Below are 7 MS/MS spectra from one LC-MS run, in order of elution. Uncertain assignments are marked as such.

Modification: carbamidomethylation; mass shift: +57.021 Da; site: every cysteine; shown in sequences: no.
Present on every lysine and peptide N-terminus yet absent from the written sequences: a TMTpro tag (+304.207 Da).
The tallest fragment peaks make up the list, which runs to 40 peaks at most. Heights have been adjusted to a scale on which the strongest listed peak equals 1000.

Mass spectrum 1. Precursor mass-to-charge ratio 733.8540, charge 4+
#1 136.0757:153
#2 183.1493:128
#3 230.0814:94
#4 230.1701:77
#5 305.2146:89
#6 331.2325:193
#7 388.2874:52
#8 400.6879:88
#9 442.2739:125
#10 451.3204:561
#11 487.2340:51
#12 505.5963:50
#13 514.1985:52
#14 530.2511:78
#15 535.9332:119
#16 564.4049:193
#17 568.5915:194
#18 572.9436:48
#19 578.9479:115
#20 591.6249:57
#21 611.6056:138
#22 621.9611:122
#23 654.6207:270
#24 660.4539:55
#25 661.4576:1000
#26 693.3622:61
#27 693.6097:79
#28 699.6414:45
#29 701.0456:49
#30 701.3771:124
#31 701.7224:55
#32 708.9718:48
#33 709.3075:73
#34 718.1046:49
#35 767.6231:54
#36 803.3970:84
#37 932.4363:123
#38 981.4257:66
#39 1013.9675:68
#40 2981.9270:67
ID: HCS(ph)EEKEDEEYM(ox)PIK - confident, 99%
Precursor mass error: +0.5 ppm; Intensity explained: 71%; Species: Mus musculus
Assignments:
  451.3204 y1
  564.4049 y2
  661.4576 y3
  331.2325 y3++
  442.2739 b1
  514.1985 b5++
  487.2340 b6+++
  530.2511 b7+++
  568.5915 b8+++
  611.6056 b9+++
  981.4257 b10++
  654.6207 b10+++
  708.9718 b11+++
  400.6879 b4-H3PO4++
  803.3970 b8-H3PO4++
  932.4363 b10-H3PO4++
  1013.9675 b11-H3PO4++
  136.0757 immonium Y
  305.2146 whole tag
  709.3075 b11+++ isotope

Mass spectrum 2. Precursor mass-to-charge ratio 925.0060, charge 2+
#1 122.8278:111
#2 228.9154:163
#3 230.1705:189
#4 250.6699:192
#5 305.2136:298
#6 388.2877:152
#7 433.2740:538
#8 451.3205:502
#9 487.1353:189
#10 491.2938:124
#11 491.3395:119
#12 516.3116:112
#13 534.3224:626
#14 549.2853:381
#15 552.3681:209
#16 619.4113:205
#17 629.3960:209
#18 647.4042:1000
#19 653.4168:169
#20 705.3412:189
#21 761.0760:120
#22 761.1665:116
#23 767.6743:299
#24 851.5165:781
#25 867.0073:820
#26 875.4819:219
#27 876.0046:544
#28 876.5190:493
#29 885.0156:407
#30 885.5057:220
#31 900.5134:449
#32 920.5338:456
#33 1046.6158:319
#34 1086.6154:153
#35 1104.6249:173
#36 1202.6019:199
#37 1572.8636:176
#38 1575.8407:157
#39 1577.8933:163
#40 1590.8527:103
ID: QTLPSS(ph)PTTTK - probable, 90%; alternatively QTLPS(ph)SPTTTK - unlikely, 10%
Precursor mass error: +4.5 ppm; Intensity explained: 49%; Species: Mus musculus
Assignments (first sequence):
  451.3205 y1
  552.3681 y2
  653.4168 y3
  851.5165 y5
  1202.6019 y8
  433.2740 b1
  534.3224 b2
  647.4042 b3
  920.5338 y6-H3PO4
  1104.6249 y8-H3PO4
  516.3116 b2-H2O
  629.3960 b3-H2O
  900.5134 b6-H3PO4
  619.4113 a3
  305.2136 whole tag

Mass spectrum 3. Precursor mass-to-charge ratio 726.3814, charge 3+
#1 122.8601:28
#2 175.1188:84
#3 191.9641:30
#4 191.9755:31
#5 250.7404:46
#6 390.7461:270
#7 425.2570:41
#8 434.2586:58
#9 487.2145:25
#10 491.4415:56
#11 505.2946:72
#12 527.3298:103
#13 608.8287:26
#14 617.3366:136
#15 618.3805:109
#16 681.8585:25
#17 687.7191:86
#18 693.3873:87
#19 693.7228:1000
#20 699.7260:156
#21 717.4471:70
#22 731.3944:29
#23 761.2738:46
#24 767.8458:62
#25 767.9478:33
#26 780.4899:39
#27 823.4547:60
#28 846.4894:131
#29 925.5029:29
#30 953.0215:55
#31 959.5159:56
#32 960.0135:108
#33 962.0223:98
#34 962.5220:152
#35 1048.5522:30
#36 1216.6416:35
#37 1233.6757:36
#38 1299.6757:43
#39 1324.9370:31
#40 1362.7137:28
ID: EALVEPASES(ph)PRPALAR - confident, 98%
Precursor mass error: +0.5 ppm; Intensity explained: 66%; Species: Mus musculus
Assignments:
  175.1188 y1
  527.3298 y5
  780.4899 y7
  390.7461 y7++
  434.2586 b1
  505.2946 b2
  618.3805 b3
  717.4471 b4
  846.4894 b5
  425.2570 y8-H3PO4++
  1233.6757 y12-H3PO4
  617.3366 y12-H3PO4++
  1362.7137 y13-H3PO4
  681.8585 y13-H3PO4++
  731.3944 y14-H3PO4++
  823.4547 y16-H3PO4++
  1299.6757 b10-H3PO4
  953.0215 b16-H3PO4++
  693.7228 precursor-H3PO4+++

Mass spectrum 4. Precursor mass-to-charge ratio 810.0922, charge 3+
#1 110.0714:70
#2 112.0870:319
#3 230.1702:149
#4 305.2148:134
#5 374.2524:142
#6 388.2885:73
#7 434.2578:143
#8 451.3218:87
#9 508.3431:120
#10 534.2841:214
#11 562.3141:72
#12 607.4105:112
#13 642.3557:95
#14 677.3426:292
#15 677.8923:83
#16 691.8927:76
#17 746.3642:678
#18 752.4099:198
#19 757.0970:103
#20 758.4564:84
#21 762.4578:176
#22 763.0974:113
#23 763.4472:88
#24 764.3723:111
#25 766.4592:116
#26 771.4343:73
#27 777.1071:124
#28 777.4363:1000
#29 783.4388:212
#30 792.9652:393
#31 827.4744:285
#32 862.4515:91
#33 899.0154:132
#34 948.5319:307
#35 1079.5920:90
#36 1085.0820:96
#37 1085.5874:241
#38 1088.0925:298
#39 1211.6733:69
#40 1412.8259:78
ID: NDIRPLSNS(ph)VPEDVGK - possible, 50%; alternatively NDIRPLS(ph)NSVPEDVGK - possible, 40%
Species: Mus musculus
Assignments (first sequence):
  451.3218 y1
  508.3431 y2
  607.4105 y3
  948.5319 y6
  534.2841 b2
  899.0154 y14-H3PO4++
  642.3557 b9-H3PO4++
  691.8927 b10-H3PO4++
  862.4515 b13-H3PO4++
  777.4363 precursor-H3PO4+++
  112.0870 immonium R-NH3
  305.2148 whole tag

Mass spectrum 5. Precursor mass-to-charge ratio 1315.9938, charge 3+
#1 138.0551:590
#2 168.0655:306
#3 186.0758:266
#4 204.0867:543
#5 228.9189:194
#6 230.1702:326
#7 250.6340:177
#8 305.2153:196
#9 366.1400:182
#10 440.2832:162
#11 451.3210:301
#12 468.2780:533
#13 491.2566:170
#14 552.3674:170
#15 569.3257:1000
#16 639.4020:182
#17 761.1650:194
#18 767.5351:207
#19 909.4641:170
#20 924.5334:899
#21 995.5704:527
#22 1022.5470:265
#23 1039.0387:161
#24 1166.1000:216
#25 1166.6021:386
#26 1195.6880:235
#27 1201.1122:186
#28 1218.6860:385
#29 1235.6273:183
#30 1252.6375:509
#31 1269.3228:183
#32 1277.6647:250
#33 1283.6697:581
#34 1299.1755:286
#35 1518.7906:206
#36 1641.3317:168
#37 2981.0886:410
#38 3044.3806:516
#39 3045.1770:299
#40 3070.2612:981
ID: YTPENLTEPVS(ph)PSASHYGVEHATVAPTSSTK - probable, 85%; alternatively anything else - unlikely, 15%
Precursor mass error: +6.7 ppm; Intensity explained: 42%; Species: Mus musculus
Assignments:
  451.3210 y1
  552.3674 y2
  639.4020 y3
  924.5334 y6
  995.5704 y7
  1195.6880 y9
  1166.1000 y20++
  468.2780 b1
  569.3257 b2
  909.4641 b5
  1022.5470 b6
  1252.6375 b8
  440.2832 a1
  305.2153 whole tag
  1166.6021 y20++ isotope

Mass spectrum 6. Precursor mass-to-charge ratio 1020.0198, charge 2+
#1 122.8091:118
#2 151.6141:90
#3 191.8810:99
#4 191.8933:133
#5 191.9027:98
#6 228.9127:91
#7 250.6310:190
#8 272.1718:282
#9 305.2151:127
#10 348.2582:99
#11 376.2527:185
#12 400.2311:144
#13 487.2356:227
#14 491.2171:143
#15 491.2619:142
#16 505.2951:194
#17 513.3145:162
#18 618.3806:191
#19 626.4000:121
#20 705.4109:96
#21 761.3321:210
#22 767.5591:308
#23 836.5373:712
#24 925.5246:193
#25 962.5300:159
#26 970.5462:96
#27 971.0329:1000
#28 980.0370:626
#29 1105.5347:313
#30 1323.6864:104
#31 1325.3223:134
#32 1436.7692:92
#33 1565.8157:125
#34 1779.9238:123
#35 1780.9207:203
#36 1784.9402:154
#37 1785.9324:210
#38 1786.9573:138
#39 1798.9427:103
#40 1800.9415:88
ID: AELSGNCS(ph)PLLIQPR - confident, 99%
Precursor mass error: +0.4 ppm; Intensity explained: 49%; Species: Mus musculus
Assignments:
  272.1718 y2
  400.2311 y3
  513.3145 y4
  626.4000 y5
  836.5373 y7
  376.2527 b1
  505.2951 b2
  618.3806 b3
  705.4109 b4
  1323.6864 y12-H3PO4
  1436.7692 y13-H3PO4
  1565.8157 y14-H3PO4
  1105.5347 b8-H3PO4
  348.2582 a1
  971.0329 precursor-H3PO4++
  305.2151 whole tag

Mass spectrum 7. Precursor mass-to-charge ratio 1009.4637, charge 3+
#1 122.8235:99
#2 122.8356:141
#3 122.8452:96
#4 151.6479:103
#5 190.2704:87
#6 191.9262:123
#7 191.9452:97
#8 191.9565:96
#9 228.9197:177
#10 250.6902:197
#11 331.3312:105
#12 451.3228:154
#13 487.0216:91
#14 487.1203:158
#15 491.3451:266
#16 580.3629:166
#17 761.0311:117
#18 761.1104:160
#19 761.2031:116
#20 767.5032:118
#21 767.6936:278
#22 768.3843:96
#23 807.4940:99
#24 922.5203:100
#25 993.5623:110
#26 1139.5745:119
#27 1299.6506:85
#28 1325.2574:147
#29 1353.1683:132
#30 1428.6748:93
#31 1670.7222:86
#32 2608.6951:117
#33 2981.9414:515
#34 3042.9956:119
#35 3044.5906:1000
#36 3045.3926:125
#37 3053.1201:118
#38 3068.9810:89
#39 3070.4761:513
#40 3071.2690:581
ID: FDSNVSGQSS(ph)FGTS(ph)PAADNIEK - unlikely, 30%; alternatively FDSNVSGQS(ph)SFGTS(ph)PAADNIEK - unlikely, 25%; alternatively FDSNVSGQSSFGT(ph)S(ph)PAADNIEK - unlikely, 10%; alternatively FDSNVS(ph)GQSSFGTS(ph)PAADNIEK - unlikely, 5%; alternatively anything else - unlikely, 30%
Assignments (first sequence):
  451.3228 y1
  580.3629 y2
  807.4940 y4
  922.5203 y5
  993.5623 y6
  768.3843 b4
  1139.5745 b8

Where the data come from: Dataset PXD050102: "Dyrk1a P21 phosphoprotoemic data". Sample source (organism): Mus musculus. The sample: material: whole brain; time: postnatal day 21; extract: phosphopeptide immunoaffinity enrichment. Digestion enzyme: trypsin. MS instrument: Orbitrap Fusion | fragmentation: HCD.